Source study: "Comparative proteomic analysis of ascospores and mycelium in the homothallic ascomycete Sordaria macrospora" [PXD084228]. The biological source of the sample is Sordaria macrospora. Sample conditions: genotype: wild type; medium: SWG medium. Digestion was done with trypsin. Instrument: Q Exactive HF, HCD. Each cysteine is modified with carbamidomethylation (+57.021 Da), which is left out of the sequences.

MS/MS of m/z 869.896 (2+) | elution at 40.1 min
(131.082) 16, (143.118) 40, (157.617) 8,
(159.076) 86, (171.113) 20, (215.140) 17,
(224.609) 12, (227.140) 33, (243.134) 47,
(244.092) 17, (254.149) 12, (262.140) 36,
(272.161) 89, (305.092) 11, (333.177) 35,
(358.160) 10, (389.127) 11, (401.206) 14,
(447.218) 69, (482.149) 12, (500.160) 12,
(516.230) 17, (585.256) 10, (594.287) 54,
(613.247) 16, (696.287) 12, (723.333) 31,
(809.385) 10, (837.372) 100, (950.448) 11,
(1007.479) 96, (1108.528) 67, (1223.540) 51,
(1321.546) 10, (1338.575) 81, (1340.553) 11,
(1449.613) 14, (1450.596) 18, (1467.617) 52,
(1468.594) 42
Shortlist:
1. TGLEDDTGINEFNAS[+27.9949]K - probable
Molecular formula: C72H111N19O31
Theoretical neutral mass: 1737.7693 Da
Bond coverage: 13 of 15
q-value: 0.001
Organism: Sordaria macrospora
Measured neutral mass: 1737.777 Da
Stretches of unproven order: T1-G2, S15-K16
Peak assignments:
262.140  y2 +S[+27.9949]K
333.177  y3 +A
447.218  y4 +N
594.287  y5 +F
723.333  y6 +E
837.372  y7 +N
950.448  y8 +I
1007.479  y9 +G
1108.528  y10 +T
1223.540  y11 +D
1338.575  y12 +D
1467.617  y13 +E
159.076  b2 +TG
272.161  b3 +L
401.206  b4 +E
516.230  b5 +D
1321.546  y12-NH3
1449.613  y13-H2O
1450.596  y13-NH3
254.149  b3-H2O
613.247  b6-H2O
131.082  a2
143.118  int GL-CO
171.113  int GL
215.140  int LE-CO
243.134  int LE
244.092  int NE
358.160  int LED
389.127  int DDTG